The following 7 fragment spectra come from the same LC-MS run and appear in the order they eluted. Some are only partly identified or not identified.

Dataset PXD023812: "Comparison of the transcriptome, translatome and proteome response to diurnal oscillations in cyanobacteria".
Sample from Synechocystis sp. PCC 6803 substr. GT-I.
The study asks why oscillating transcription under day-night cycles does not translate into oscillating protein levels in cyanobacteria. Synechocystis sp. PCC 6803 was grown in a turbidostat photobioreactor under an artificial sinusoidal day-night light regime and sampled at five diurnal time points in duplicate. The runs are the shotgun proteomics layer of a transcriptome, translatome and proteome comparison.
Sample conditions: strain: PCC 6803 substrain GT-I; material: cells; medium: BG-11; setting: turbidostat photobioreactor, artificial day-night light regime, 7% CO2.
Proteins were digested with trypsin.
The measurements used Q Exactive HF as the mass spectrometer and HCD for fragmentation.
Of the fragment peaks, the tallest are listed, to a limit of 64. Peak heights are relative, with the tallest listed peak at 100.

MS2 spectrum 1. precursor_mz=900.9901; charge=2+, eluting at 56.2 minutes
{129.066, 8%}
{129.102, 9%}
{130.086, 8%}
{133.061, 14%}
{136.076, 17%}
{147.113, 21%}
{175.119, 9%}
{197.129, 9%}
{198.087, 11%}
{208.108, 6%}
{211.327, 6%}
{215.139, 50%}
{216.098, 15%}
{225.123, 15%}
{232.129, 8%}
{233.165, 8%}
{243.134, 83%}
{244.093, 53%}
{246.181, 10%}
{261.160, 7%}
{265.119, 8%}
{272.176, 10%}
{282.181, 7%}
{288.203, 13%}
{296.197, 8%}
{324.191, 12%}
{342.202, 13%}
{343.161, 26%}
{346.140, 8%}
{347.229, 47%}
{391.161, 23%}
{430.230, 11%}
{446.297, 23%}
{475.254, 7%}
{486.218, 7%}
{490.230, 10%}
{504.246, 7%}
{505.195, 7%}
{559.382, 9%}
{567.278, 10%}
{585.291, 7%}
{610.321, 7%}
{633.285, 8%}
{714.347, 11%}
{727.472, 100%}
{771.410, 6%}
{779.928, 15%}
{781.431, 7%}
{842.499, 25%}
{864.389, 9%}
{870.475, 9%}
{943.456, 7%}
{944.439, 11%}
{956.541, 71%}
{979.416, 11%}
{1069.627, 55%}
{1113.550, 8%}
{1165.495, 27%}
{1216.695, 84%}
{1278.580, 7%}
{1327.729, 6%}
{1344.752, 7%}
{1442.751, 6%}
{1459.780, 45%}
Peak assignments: 147.113 -> y1; 246.181 -> y2; 347.229 -> y3; 446.297 -> y4; 559.382 -> y5; 727.472 -> y7; 842.499 -> y8; 956.541 -> y9; 1069.627 -> y10; 1216.695 -> y11; 1344.752 -> y12; 1459.780 -> y13; 779.928 -> y14(2+); 243.134 -> b2; 342.202 -> b3; 585.291 -> b5; 129.102 -> y1-H2O; 130.086 -> y1-NH3; 1327.729 -> y12-NH3; 1442.751 -> y13-NH3; 771.410 -> y14-NH3(2+); 225.123 -> b2-H2O; 324.191 -> b3-H2O; 567.278 -> b5-H2O; 714.347 -> b6-H2O; 215.139 -> a2; 216.098 -> internal-N[Deamidated]Q-CO; 233.165 -> internal-FL-CO; 244.093 -> internal-N[Deamidated]Q; 261.160 -> internal-FL; 282.181 -> internal-PAL; 343.161 -> internal-VN[Deamidated]Q; 391.161 -> internal-N[Deamidated]QF; 490.230 -> internal-VN[Deamidated]QF; 504.246 -> internal-N[Deamidated]QFL
Top hit: ELVN[Deamidated]QFLNDPALVTVK
Certainty: 98%
Also possible: none
Protein's organism: Synechocystis sp.

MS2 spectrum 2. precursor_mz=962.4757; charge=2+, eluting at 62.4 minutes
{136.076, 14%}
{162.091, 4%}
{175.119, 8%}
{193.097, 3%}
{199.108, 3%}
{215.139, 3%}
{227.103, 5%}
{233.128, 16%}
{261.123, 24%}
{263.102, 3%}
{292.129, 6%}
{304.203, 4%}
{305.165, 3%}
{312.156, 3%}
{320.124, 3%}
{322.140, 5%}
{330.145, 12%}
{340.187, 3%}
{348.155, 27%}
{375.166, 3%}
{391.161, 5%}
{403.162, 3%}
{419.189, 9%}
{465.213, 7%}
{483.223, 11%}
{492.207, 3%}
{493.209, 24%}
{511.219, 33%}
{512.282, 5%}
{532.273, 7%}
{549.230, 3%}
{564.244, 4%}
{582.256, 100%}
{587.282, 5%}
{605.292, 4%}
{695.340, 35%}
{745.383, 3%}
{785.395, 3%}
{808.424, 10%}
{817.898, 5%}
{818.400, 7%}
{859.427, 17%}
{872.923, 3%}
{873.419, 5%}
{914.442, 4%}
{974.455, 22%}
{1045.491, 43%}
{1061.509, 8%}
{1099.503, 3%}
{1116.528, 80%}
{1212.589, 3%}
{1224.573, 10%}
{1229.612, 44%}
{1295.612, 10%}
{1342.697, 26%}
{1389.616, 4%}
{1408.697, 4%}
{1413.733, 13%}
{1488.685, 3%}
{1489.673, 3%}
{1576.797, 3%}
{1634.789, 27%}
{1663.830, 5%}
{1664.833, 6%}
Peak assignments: 175.119 -> y1; 419.189 -> y3; 532.273 -> y4; 745.383 -> y6; 859.427 -> y7; 974.455 -> y8; 1045.491 -> y9; 1116.528 -> y10; 1229.612 -> y11; 1342.697 -> y12; 1413.733 -> y13; 1576.797 -> y14; 1663.830 -> y15; 261.123 -> b2; 348.155 -> b3; 511.219 -> b4; 582.256 -> b5; 695.340 -> b6; 808.424 -> b7; 1099.503 -> y10-NH3; 1212.589 -> y11-NH3; 330.145 -> b3-H2O; 493.209 -> b4-H2O; 564.244 -> b5-H2O; 162.091 -> a1; 233.128 -> a2; 483.223 -> a4; 322.140 -> internal-ASY; 136.076 -> Imm-Y; 1664.833 -> y15 13C
Top hit: [Delta:H(2)C(2)]-YASYALIAADNNVLDER
Certainty: 90%
Also possible: none
Protein's organism: Synechocystis sp.

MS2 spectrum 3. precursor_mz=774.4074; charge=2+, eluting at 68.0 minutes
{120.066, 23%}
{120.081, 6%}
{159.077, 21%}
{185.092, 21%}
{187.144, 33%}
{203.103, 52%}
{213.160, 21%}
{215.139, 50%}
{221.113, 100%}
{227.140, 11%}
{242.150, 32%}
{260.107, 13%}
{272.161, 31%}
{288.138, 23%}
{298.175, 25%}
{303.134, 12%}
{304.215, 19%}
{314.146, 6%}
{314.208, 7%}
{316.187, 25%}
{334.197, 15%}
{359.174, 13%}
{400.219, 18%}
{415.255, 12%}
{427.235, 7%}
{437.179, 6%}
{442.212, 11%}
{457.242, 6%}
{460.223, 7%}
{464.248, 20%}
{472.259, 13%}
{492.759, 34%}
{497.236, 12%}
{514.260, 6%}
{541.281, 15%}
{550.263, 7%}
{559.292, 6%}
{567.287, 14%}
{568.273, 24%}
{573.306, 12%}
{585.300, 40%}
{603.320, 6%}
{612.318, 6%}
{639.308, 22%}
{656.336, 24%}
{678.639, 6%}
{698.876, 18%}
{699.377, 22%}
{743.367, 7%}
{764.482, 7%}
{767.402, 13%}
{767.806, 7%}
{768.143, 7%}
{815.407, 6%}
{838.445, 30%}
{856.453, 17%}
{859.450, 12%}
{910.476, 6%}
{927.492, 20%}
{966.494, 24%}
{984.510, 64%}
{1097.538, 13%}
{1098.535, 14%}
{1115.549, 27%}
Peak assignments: 120.066 -> y1; 221.113 -> y2; 334.197 -> y3; 159.077 -> b2; 272.161 -> b3; 400.219 -> b4; 514.260 -> b5; 585.300 -> b6; 656.336 -> b7; 743.367 -> b8; 856.453 -> b9; 927.492 -> b10; 984.510 -> b11; 1115.549 -> b12; 203.103 -> y2-H2O; 316.187 -> y3-H2O; 415.255 -> y4-H2O; 603.320 -> y6-H2O; 497.236 -> b5-NH3; 567.287 -> b6-H2O; 568.273 -> b6-NH3; 639.308 -> b7-NH3; 838.445 -> b9-H2O; 966.494 -> b11-H2O; 1097.538 -> b12-H2O; 1098.535 -> b12-NH3; 187.144 -> internal-LT-CO; 213.160 -> internal-VL; 215.139 -> internal-LT; 242.150 -> internal-LQ; 260.107 -> internal-AGM; 288.138 -> internal-GMV; 314.146 -> internal-QNA; 314.208 -> internal-VLT; 359.174 -> internal-AGMV
Top hit: SALQNAASIAGMVLTT
Certainty: 99%
Also possible: none

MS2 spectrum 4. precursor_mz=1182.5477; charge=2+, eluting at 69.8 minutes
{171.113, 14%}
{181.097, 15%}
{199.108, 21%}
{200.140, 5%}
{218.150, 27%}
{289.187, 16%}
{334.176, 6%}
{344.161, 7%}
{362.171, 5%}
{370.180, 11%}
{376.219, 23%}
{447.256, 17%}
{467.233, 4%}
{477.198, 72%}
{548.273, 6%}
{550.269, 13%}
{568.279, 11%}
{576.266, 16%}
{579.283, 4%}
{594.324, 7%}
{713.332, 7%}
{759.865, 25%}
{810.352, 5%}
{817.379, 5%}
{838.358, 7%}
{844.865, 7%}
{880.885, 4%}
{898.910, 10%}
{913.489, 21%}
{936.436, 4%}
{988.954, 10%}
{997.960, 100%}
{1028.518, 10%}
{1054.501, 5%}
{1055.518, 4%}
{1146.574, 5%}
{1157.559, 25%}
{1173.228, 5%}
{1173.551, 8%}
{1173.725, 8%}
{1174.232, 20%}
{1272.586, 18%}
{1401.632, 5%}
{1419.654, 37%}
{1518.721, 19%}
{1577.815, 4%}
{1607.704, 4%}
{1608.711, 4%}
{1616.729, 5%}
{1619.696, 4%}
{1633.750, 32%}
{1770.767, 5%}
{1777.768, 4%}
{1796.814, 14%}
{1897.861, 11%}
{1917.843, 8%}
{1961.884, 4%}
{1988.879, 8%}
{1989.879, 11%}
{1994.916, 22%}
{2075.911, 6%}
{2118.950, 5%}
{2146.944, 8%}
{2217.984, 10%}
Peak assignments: 218.150 -> y2; 289.187 -> y3; 376.219 -> y4; 447.256 -> y5; 594.324 -> y6; 913.489 -> y8; 1028.518 -> y9; 1157.559 -> y10; 579.283 -> y10(2+); 1272.586 -> y11; 1419.654 -> y12; 1518.721 -> y13; 759.865 -> y13(2+); 1633.750 -> y14; 817.379 -> y14(2+); 1796.814 -> y15; 898.910 -> y15(2+); 1897.861 -> y16; 1994.916 -> y17; 997.960 -> y17(2+); 1054.501 -> y18(2+); 370.180 -> b3; 467.233 -> b4; 568.279 -> b5; 1607.704 -> b13; 1770.767 -> b14; 1917.843 -> b15; 1988.879 -> b16; 2075.911 -> b17; 2146.944 -> b18; 2217.984 -> b19; 200.140 -> y2-H2O; 1401.632 -> y12-H2O; 1616.729 -> y14-NH3; 988.954 -> y17-H2O(2+); 550.269 -> b5-H2O; 713.332 -> b6-H2O; 2118.950 -> a18; 1173.551 -> precursor-H2O(2+); 171.113 -> internal-PT-CO; 181.097 -> internal-PT-H2O; 199.108 -> internal-PT; 344.161 -> internal-PTY-H2O; 362.171 -> internal-PTY; 477.198 -> internal-PTYD; 576.266 -> internal-PTYDV; 1608.711 -> b13 13C; 1989.879 -> b16 13C
Top hit: C[Pyro-carbamidomethyl]LLPTYDVFDEDRYFASAAK
Certainty: 75%
Also possible: none

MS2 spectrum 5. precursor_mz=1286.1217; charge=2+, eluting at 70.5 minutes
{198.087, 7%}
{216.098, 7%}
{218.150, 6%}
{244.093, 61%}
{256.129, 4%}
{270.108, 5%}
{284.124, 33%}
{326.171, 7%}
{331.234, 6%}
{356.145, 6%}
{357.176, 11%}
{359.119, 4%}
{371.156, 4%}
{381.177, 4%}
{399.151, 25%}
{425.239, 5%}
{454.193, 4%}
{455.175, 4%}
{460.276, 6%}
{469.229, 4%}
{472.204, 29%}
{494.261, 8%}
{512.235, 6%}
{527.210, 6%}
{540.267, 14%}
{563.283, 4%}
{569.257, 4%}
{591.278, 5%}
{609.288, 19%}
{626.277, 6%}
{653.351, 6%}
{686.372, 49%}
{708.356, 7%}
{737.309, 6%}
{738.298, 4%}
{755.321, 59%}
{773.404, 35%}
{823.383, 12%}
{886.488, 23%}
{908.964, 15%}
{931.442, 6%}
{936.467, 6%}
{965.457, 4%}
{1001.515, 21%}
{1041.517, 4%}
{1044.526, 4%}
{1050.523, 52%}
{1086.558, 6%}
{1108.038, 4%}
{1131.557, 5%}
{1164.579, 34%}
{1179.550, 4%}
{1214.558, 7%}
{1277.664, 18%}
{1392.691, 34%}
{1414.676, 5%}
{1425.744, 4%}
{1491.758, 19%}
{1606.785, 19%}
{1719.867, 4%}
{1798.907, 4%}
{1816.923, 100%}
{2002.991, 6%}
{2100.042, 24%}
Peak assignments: 218.150 -> y2; 331.234 -> y3; 460.276 -> y4; 686.372 -> y6; 773.404 -> y7; 886.488 -> y8; 1001.515 -> y9; 1164.579 -> y10; 1277.664 -> y11; 1392.691 -> y12; 1491.758 -> y13; 1606.785 -> y14; 1719.867 -> y15; 1816.923 -> y16; 908.964 -> y16(2+); 2002.991 -> y18; 2100.042 -> y19; 1050.523 -> y19(2+); 1108.038 -> y20(2+); 244.093 -> b2; 357.176 -> b3; 472.204 -> b4; 569.257 -> b5; 626.277 -> b6; 755.321 -> b7; 965.457 -> b9; 1179.550 -> b11; 1798.907 -> y16-H2O; 1041.517 -> y19-H2O(2+); 454.193 -> b4-H2O; 455.175 -> b4-NH3; 737.309 -> b7-H2O; 738.298 -> b7-NH3; 216.098 -> a2; 270.108 -> internal-DPG; 284.124 -> internal-PGE; 326.171 -> internal-IDP; 356.145 -> internal-PEE; 381.177 -> internal-PGEP; 399.151 -> internal-DPGE; 425.239 -> internal-PLDV; 469.229 -> internal-PEEL; 494.261 -> internal-PGEPL; 540.267 -> internal-PLDVD; 609.288 -> internal-PGEPLD; 653.351 -> internal-PLDVDI
Top hit: N[Deamidated]QIDPGEPLDVDIYDLSPEELAK
Certainty: 75%
Also possible: NQ[Deamidated]IDPGEPLDVDIYDLSPEELAK (confidence 20%)
The site of the modification is ambiguous.
Protein's organism: Synechocystis sp.

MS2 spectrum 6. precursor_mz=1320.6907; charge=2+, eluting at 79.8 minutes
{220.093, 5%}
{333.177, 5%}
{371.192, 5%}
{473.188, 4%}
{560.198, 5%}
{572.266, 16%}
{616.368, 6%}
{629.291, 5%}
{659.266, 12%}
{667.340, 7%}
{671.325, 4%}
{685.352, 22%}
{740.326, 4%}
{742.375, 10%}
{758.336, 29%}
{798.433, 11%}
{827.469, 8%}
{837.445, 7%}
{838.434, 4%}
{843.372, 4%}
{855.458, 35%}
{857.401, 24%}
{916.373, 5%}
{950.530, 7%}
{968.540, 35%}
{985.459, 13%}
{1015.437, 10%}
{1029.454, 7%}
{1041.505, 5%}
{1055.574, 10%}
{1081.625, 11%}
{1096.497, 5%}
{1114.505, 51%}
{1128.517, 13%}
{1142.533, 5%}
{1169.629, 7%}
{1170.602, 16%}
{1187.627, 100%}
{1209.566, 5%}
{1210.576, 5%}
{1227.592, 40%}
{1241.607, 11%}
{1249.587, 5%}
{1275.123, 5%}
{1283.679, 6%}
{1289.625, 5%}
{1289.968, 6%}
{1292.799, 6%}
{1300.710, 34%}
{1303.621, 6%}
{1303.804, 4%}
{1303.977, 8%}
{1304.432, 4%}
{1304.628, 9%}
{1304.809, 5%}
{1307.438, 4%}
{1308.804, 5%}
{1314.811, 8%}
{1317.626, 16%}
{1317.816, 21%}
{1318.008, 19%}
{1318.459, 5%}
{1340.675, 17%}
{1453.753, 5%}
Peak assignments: 220.093 -> y2; 333.177 -> y3; 616.368 -> y6; 1187.627 -> y12; 1300.710 -> y13; 629.291 -> b5; 758.336 -> b6; 857.401 -> b7; 985.459 -> b8; 1114.505 -> b9; 1227.592 -> b10; 1340.675 -> b11; 1453.753 -> b12; 1170.602 -> y12-NH3; 1283.679 -> y13-NH3; 740.326 -> b6-H2O; 1096.497 -> b9-H2O; 371.192 -> internal-QEL; 473.188 -> internal-DEEV; 560.198 -> internal-WDEE; 572.266 -> internal-PSTTGQ
Top hit: VVWDEEVQELILPSTTGQLGILSN
Certainty: 90%
Also possible: none
Protein's organism: Synechocystis sp.

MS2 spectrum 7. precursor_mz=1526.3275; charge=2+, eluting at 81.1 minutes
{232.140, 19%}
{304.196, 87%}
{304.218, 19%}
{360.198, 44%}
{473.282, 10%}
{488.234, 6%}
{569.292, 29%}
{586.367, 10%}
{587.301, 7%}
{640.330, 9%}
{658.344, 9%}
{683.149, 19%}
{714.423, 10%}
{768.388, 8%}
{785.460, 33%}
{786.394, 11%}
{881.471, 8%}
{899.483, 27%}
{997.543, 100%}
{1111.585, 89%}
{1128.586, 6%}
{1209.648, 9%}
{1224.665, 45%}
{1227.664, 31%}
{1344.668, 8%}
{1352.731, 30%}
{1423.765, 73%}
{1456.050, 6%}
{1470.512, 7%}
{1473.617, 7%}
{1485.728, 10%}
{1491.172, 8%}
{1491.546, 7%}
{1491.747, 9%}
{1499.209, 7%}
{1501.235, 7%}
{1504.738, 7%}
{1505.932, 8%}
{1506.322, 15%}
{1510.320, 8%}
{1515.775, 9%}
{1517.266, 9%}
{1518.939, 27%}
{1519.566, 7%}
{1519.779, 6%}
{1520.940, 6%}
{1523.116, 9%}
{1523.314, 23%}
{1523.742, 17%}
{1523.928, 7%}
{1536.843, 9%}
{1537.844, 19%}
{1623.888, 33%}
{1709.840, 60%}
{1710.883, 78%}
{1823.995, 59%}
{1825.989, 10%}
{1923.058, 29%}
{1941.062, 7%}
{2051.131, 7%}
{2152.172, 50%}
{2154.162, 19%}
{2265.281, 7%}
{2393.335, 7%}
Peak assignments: 232.140 -> y2; 360.198 -> y3; 473.282 -> y4; 586.367 -> y5; 714.423 -> y6; 785.460 -> y7; 997.543 -> y9; 1111.585 -> y10; 1224.665 -> y11; 1352.731 -> y12; 1423.765 -> y13; 1536.843 -> y14; 1623.888 -> y15; 1823.995 -> y17; 1923.058 -> y18; 2051.131 -> y19; 2152.172 -> y20; 2265.281 -> y21; 2393.335 -> y22; 488.234 -> b5; 587.301 -> b6; 658.344 -> b7; 786.394 -> b8; 899.483 -> b9; 1128.586 -> b11; 1227.664 -> b12; 569.292 -> b6-H2O; 640.330 -> b7-H2O; 768.388 -> b8-H2O; 881.471 -> b9-H2O; 1209.648 -> b12-H2O; 1537.844 -> y14 13C
Top hit: TDVATVAQITQVLSSIAQLNPDAQIIQGR via the M+1 peak
Certainty: 99%
Also possible: none
Protein's organism: Synechocystis sp.